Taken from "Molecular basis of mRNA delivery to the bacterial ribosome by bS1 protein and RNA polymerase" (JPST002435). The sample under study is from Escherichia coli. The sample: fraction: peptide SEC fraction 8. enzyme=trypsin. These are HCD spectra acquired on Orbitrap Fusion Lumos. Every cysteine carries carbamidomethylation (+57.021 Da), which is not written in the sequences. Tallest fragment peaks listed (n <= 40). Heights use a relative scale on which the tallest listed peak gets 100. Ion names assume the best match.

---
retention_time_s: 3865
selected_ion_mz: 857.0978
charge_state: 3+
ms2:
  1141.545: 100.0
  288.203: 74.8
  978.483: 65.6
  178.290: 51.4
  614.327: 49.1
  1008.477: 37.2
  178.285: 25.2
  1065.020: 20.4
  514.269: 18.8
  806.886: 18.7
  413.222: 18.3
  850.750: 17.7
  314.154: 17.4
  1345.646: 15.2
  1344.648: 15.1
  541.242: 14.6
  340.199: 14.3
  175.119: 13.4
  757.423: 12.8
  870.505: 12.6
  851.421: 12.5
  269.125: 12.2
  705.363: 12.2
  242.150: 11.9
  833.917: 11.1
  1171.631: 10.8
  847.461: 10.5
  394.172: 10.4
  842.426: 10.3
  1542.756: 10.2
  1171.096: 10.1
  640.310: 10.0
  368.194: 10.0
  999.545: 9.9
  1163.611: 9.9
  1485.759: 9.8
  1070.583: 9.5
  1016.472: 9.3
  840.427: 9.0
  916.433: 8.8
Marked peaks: no assignments
Rank 1: no confident match